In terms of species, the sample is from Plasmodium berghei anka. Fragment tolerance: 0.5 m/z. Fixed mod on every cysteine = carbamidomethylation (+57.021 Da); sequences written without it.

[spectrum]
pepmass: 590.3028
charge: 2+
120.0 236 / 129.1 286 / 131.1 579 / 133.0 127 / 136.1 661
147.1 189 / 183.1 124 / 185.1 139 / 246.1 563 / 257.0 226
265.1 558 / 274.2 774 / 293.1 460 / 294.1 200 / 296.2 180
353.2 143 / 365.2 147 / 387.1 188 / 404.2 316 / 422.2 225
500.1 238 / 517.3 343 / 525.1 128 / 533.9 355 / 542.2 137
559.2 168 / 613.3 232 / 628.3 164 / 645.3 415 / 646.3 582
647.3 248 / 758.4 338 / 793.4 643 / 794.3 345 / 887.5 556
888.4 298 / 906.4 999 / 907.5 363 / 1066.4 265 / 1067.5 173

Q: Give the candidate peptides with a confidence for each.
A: ICLFSGHAFK, 0.99

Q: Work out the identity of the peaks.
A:
m/z 120.0: Imm-F
m/z 129.1: y1-18
m/z 147.1: y1
m/z 246.1: a2
m/z 257.0: b2-17
m/z 274.2: b2
m/z 294.1: y2
m/z 365.2: y3
m/z 387.1: b3
m/z 517.3: b9^2+
m/z 533.9: y9^2+
m/z 542.2: y5-17
m/z 559.2: y5
m/z 628.3: y6-18
m/z 646.3: y6
m/z 647.3: y6 iso1
m/z 793.4: y7
m/z 794.3: y7 iso1
m/z 906.4: y8
m/z 907.5: y8 iso1
m/z 1066.4: y9
m/z 1067.5: y9 iso1

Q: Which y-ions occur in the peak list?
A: y1, y2, y3, y5, y6, y7, y8 and y9.

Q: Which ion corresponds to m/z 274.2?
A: The m/z 274.2 peak is b2, meaning the first 2 residues (IC), charge 1+.

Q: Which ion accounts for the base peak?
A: At m/z 906.4 the ion is y8, which denotes the last 8 residues (LFSGHAFK), charge 1+.